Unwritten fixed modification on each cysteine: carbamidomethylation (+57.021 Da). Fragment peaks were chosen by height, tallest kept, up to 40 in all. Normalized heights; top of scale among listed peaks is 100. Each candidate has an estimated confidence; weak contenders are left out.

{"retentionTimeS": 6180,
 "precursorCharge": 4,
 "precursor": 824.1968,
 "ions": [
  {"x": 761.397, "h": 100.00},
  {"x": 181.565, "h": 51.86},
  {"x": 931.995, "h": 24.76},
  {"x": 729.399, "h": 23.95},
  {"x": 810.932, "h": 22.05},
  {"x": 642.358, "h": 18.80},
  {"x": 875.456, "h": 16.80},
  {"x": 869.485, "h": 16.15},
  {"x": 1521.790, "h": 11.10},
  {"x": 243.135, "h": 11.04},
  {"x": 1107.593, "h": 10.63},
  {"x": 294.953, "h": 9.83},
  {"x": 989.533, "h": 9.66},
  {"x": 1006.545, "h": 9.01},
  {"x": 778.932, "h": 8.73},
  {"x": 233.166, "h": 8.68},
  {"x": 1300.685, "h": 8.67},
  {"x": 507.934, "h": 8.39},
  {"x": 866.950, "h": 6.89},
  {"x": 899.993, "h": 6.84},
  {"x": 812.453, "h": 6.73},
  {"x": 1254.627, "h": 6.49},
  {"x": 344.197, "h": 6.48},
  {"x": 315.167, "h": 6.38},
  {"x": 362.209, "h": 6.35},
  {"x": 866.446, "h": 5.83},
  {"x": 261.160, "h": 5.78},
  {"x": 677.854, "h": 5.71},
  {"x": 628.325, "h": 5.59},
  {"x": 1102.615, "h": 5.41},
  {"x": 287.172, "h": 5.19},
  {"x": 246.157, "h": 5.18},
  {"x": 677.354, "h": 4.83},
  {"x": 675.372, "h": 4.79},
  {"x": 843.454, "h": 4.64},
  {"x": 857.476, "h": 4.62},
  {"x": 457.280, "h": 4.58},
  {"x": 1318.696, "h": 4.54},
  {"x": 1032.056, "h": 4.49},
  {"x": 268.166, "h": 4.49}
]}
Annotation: [(246.157, "y2 +AR"), (642.358, "y5 +PK[Acetyl]E"), (869.485, "y8 +GGI"), (1006.545, "y9 +H"), (1107.593, "y10 +T"), (1254.627, "y11 +M[Oxidation]"), (677.354, "y12++ +V"), (1521.790, "y14 +PA"), (761.397, "y14++"), (507.934, "y14+++"), (810.932, "y15++ +V"), (875.456, "y16++ +E"), (931.995, "y17++ +L"), (1032.056, "y19++ +SL"), (261.160, "b2 +LF"), (362.209, "b3 +T"), (675.372, "b6 +LAE"), (989.533, "b10"), (1102.615, "b11 +I"), (1318.696, "b13 +ES"), (729.399, "y14-CH4SO++"), (778.932, "y15-CH4SO++"), (843.454, "y16-CH4SO++"), (866.446, "y16-H2O++"), (899.993, "y17-CH4SO++"), (344.197, "b3-H2O"), (457.280, "b4-H2O"), (857.476, "b8-H2O"), (1300.685, "b13-H2O"), (233.166, "a2"), (243.135, "internal-IE"), (268.166, "internal-PK[Acetyl]"), (315.167, "internal-SLGG"), (677.854, "y12++ iso1"), (866.950, "y16-H2O++ iso1")]
Possible peptides:
1) LFTLAESLGGIESLLEVPAVM[Oxidation]THGGIPK[Acetyl]EAR, very high
Chemical formula: C147H241N37O46S; Calculated monoisotopic mass: 3292.7377 Da; Precursor mass error: +6.2 ppm; Explained intensity: 84%; Backbone bonds with an ion: 18 of 30; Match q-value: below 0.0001; Protein match: Cystathionine gamma-lyase (CYS3, P31373); Location: 329-359

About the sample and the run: Source species: Saccharomyces cerevisiae. The sample: material: cells; medium: medium lacking leucine and uracil. Proteins were cut into peptides with trypsin. Acquisition details: instrument Orbitrap Eclipse, fragmentation HCD.